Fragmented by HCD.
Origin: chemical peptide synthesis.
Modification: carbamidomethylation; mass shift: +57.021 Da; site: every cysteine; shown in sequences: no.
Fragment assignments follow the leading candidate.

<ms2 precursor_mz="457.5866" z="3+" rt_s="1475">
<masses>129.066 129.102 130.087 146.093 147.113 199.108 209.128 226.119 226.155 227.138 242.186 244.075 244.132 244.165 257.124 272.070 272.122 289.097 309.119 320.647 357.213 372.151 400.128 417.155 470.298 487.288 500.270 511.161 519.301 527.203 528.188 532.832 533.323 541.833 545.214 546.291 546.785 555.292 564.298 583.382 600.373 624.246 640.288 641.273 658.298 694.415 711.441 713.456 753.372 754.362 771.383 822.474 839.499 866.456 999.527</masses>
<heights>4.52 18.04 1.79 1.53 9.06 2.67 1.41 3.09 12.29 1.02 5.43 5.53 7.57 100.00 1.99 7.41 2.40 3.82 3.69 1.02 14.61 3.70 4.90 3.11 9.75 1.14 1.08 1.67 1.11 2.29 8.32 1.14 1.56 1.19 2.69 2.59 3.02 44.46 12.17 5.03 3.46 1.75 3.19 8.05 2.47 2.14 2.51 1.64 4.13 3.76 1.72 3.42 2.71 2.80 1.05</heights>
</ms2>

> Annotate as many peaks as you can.
- y1, 147.113
- y2, 244.165
- y4, 487.288
- y5, 600.373
- y6, 713.456
- y9^2+, 541.833
- b2, 289.097
- b3, 417.155
- b4, 545.214
- b5, 658.298
- b6, 771.383
- b9^2+, 564.298
- y1-H2O, 129.102
- y1-NH3, 130.087
- y2-H2O, 226.155
- y2-NH3, 227.138
- y9-H2O^2+, 532.832
- y9-NH3^2+, 533.323
- b2-NH3, 272.070
- b3-NH3, 400.128
- b4-H2O, 527.203
- b4-NH3, 528.188
- b5-H2O, 640.288
- b5-NH3, 641.273
- b6-H2O, 753.372
- b6-NH3, 754.362
- b7-H2O, 866.456
- b9-H2O^2+, 555.292
- int. LK, 242.186
- int. QQ, 257.124
- int. LKD, 357.213
- int. ILKD, 470.298

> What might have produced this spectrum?
QCQQLILKDPK (0.99)

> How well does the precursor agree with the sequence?
Since the calculated m/z is 457.5869, the error works out to -0.6 ppm.

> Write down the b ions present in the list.
b2, b3, b4, b5, b6 and b9.

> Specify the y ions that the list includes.
y1, y2, y4, y5, y6 and y9.